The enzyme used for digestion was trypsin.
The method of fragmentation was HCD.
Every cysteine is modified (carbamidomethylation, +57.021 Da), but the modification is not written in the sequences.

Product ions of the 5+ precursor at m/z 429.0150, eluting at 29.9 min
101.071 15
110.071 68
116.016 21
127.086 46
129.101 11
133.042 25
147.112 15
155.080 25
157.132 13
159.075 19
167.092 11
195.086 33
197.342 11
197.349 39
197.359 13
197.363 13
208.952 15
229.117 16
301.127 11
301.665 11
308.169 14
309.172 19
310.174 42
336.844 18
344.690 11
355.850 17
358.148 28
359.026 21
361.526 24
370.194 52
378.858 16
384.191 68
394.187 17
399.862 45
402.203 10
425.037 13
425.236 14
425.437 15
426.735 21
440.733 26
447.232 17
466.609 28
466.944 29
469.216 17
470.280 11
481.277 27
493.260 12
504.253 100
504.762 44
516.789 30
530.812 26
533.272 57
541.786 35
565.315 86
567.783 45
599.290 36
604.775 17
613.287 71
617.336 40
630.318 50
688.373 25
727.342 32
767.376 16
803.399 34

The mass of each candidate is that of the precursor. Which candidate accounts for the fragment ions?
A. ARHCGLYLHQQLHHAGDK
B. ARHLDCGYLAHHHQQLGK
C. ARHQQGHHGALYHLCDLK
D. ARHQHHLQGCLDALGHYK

D

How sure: 99%
Ions assigned:
imm(Q) 101.071
imm(H) 110.071
y1-18 129.101
imm(C(cam)) 133.042
y1 147.112
int GH-28 167.092
int GH 195.086
int LD 229.117
int HY 301.127
int LGH 308.169
y5^2 309.172
y2 310.174
b8^3 336.844
y6^2 344.690
b9^3 355.850
int GHY 358.148
b6^2 384.191
y7^2 402.203
b7^2 440.733
y3 447.232
b4 493.260
y4 504.253
b8^2 504.762
b9^2 533.272
b10-17^2 604.775
b10^2 613.287
y5 617.336
b5 630.318
y6 688.373
b12^2 727.342
b6 767.376
y7 803.399